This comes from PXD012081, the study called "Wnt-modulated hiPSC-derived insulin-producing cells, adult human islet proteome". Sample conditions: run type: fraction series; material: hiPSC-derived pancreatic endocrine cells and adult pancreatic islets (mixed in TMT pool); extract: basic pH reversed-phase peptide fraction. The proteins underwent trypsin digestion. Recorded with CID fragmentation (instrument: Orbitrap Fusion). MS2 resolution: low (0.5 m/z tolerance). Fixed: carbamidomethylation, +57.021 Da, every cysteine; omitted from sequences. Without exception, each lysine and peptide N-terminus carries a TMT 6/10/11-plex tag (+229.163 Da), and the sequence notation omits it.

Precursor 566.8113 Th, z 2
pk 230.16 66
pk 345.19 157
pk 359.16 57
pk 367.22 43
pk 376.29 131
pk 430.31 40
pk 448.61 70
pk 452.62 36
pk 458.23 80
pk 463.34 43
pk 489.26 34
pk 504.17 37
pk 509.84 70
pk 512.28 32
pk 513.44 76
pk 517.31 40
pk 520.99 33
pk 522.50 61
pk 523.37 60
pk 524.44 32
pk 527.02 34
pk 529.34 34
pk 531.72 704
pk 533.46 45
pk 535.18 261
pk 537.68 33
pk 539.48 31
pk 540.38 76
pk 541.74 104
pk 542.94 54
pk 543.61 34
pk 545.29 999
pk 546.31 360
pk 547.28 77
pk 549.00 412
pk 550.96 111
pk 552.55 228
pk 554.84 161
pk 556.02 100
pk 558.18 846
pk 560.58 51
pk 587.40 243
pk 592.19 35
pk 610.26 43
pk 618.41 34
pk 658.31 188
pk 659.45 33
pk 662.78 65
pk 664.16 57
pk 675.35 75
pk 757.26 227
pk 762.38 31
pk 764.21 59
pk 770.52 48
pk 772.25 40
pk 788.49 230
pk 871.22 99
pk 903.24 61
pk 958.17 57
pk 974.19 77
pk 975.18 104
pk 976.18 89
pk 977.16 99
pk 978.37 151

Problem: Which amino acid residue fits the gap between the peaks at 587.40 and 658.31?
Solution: Here the gap is 70.91, a match for alanine (A) with its residue mass of 71.04.

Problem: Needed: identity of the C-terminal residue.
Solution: It is arginine (R).

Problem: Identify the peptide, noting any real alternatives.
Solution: DLEAVNSR [almost certain]

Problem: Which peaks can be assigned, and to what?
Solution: b1+ = 345.19; y3-NH3+ = 359.16; y3+ = 376.29; a2+ = 430.31; y5-NH3+ = 529.34; y5+ = 546.31; y5+ iso1 = 547.28; parent-H2O++ = 558.18; b3+ = 587.40; b4+ = 658.31; b4+ iso1 = 659.45; y6+ = 675.35; b5+ = 757.26; y7-H2O+ = 770.52; y7+ = 788.49; b6+ = 871.22

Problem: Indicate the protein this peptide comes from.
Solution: Coiled-coil domain-containing protein 167 (CCDC167, Q9P0B6), residues 28 to 35.